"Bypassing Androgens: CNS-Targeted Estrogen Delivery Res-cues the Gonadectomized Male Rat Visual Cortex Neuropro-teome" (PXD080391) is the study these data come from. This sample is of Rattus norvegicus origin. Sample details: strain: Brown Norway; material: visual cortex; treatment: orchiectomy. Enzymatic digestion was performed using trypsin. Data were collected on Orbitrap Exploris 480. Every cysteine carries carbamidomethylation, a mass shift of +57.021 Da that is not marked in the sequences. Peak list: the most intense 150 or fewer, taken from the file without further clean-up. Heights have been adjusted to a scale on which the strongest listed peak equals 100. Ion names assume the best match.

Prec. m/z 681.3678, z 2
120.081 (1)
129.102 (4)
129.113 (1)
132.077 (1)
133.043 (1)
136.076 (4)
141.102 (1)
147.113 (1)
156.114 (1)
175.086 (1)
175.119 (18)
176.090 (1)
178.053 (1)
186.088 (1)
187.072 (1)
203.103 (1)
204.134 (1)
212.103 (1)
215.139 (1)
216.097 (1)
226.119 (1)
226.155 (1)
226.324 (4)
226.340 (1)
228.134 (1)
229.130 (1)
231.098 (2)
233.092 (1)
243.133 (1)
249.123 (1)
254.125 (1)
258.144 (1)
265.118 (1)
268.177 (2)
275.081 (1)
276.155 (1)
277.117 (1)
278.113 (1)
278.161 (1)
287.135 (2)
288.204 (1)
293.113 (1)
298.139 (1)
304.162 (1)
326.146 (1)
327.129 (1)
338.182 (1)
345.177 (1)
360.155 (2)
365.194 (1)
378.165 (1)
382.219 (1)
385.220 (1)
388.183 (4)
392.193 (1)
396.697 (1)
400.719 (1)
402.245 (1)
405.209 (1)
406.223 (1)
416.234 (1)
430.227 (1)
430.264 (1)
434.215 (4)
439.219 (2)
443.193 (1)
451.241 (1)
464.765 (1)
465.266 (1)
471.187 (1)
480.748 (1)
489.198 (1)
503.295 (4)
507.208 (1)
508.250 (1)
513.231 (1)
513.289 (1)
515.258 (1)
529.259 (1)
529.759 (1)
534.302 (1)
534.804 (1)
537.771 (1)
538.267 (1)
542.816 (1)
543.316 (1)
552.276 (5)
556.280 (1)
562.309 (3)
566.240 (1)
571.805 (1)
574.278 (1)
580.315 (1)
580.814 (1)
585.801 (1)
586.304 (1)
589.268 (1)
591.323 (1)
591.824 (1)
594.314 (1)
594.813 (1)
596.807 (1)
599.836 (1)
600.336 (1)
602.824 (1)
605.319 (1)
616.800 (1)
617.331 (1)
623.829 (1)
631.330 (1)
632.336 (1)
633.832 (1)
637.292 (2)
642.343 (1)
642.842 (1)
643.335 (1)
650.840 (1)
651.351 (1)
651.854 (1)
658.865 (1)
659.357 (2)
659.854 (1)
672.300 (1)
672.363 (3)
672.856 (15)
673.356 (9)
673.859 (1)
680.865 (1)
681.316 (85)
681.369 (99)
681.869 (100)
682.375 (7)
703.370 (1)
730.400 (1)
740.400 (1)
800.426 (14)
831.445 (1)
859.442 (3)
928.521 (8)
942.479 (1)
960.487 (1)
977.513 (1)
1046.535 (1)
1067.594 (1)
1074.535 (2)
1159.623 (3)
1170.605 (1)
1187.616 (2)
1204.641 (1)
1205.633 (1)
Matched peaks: 175.119 y1; 288.204 y2; 402.245 y3; 503.295 y4; 632.336 y5; 703.370 y6; 800.426 y7; 400.719 y7^2+; 928.521 y8; 464.765 y8^2+; 542.816 y9^2+; 599.836 y10^2+; 278.113 b2; 434.215 b3; 562.309 b4; 659.357 b5; 730.400 b6; 859.442 b7; 430.227 b7^2+; 960.487 b8; 480.748 b8^2+; 1074.535 b9; 537.771 b9^2+; 1187.616 b10; 594.314 b10^2+; 385.220 y3-NH3; 1067.594 y9-NH3; 534.302 y9-NH3^2+; 591.323 y10-NH3^2+; 942.479 b8-H2O; 529.259 b9-NH3^2+; 585.801 b10-NH3^2+; 406.223 a3; 831.445 a7; 1046.535 a9; 1159.623 a10; 672.363 parent-H2O^2+; 672.856 parent-NH3^2+; 681.369 parent^2+; 203.103 ET-CO internal; 216.097 TN internal; 226.155 KP internal; 228.134 NL internal; 231.098 ET internal; 298.139 PAE internal; 513.231 PAETN internal; 129.113 imm R; 136.076 imm Y; 465.266 y8^2+ isotope; 529.759 b9-NH3^2+ isotope; 534.804 y9-NH3^2+ isotope; 538.267 b9^2+ isotope; 543.316 y9^2+ isotope; 586.304 b10-NH3^2+ isotope; 591.824 y10-NH3^2+ isotope; 594.813 b10^2+ isotope; 600.336 y10^2+ isotope; 673.356 parent-NH3^2+ isotope; 673.859 parent-NH3^2+ 2nd isotope; 681.869 parent^2+ isotope; 682.375 parent^2+ 2nd isotope
Candidates:
#1 YNRKPAETNLR: confident, 99%
Molecular formula: C58H96N20O18; Monoisotopic mass: 1360.7211 Da; Mass error: -0.1 ppm; Matched intensity: 69%; Backbone bonds with an ion: 10 of 10; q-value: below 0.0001; Order not shown by the fragments: none